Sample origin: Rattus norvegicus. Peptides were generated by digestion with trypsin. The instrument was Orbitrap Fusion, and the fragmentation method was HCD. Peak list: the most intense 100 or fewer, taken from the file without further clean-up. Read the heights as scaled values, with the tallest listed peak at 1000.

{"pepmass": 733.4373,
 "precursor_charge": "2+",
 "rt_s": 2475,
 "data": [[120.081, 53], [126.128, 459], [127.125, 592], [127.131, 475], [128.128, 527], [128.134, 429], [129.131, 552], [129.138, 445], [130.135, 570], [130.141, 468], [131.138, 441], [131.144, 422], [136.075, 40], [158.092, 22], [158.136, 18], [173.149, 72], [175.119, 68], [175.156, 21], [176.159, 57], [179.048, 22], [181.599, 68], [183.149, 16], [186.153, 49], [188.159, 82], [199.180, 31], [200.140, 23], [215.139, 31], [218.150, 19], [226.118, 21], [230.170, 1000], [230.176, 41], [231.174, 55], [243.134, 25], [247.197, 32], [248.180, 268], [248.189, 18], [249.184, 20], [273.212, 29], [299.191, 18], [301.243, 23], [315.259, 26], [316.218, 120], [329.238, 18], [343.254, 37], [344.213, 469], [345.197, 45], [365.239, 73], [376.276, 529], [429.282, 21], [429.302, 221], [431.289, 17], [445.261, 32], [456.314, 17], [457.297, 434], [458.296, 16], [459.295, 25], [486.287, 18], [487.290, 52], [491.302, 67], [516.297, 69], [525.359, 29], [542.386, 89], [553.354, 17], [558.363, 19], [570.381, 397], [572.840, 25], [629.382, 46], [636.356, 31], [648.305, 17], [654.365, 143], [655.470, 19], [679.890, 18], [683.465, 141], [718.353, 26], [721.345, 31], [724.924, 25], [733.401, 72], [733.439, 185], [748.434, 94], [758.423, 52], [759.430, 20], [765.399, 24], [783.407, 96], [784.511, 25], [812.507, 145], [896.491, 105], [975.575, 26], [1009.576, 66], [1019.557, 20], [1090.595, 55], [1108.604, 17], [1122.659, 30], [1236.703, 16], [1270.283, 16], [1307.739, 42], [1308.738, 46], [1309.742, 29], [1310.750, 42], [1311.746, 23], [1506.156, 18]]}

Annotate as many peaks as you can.
| m/z | ion |
|---|---|
| 376.276 | y1 +K[TMT6plex] |
| 491.302 | y2 +D |
| 654.365 | y3 +Y |
| 783.407 | y4 +E |
| 896.491 | y5 +L |
| 1009.576 | y6 +L |
| 1122.659 | y7 +L |
| 344.213 | b1 +[TMT6plex]-N |
| 457.297 | b2 +L |
| 570.381 | b3 +L |
| 683.465 | b4 +L |
| 812.507 | b5 +E |
| 975.575 | b6 +Y |
| 1090.595 | b7 +D |
| 636.356 | y3-H2O |
| 765.399 | y4-H2O |
| 553.354 | b3-NH3 |
| 316.218 | a1 |
| 429.302 | a2 |
| 542.386 | a3 |
| 655.470 | a4 |
| 784.511 | a5 |
| 724.924 | parent-NH3 2+ |
| 733.439 | parent 2+ |
| 215.139 | int LE-CO |
| 243.134 | int LE |
| 136.075 | immonium Y |
| 230.170 | cleaved tag |
| 126.128 | tag reporter |
| 127.125 | tag reporter |
| 127.131 | tag reporter |
| 128.128 | tag reporter |
| 128.134 | tag reporter |
| 129.131 | tag reporter |
| 129.138 | tag reporter |
| 130.135 | tag reporter |
| 130.141 | tag reporter |
| 131.138 | tag reporter |
| 131.144 | tag reporter |
| 231.174 | cleaved tag isotope |
| 458.296 | b2 isotope |

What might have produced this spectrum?
[TMT6plex]-NLLLEYDK[TMT6plex]
ID confidence: 99%